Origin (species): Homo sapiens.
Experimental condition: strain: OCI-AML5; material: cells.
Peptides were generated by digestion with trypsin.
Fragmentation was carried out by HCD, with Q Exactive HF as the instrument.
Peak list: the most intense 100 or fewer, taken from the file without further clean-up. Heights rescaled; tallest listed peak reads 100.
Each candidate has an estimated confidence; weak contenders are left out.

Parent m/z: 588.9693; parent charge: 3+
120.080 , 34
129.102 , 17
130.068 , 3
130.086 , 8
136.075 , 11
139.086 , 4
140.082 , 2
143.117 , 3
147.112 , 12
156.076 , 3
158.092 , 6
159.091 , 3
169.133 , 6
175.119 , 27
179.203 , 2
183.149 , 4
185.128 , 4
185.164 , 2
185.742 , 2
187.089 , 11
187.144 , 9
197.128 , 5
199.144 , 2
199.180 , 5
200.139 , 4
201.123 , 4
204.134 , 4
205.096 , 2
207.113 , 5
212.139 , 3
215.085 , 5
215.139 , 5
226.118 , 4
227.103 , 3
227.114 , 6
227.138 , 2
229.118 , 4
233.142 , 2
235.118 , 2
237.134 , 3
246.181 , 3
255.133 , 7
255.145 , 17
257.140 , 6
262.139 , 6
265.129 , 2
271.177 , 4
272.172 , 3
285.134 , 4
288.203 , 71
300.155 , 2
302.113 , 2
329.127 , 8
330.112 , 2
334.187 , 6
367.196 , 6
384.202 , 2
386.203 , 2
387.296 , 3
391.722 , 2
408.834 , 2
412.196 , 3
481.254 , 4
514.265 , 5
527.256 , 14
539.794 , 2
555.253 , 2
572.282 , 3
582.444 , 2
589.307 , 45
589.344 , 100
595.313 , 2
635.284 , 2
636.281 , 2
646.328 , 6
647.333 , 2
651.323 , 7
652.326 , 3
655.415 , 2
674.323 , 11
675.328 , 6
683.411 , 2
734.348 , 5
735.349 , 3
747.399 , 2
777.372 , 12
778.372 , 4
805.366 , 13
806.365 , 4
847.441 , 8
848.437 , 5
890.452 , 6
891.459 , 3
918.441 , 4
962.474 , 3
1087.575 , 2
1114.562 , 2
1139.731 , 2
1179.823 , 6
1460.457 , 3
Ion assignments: 147.112 -> y1; 204.134 -> y2; 367.196 -> y3; 514.265 -> y4; 651.323 -> y5; 847.441 -> y7; 527.256 -> b4; 674.323 -> b5; 805.366 -> b6; 918.441 -> b7; 1114.562 -> b9; 129.102 -> y1-H2O; 130.086 -> y1-NH3; 227.114 -> b2-NH3; 646.328 -> a5; 777.372 -> a6; 890.452 -> a7; 334.187 -> internal PVH; 384.202 -> internal VHF; 481.254 -> internal PVHF; 120.080 -> imm F; 136.075 -> imm Y; 647.333 -> a5 iso1; 652.326 -> y5 iso1; 675.328 -> b5 iso1; 778.372 -> a6 iso1; 806.365 -> b6 iso1; 891.459 -> a7 iso1
Assignment: SRPE(+57.02)FMLPVHFYGK
Match confidence: unlikely, 35%
Other contenders: (+57.02)-SRPEFMLPVHFYGK (unlikely, 15%)
Same sequence; the site is what is uncertain.
Measured neutral mass: 1763.886 Da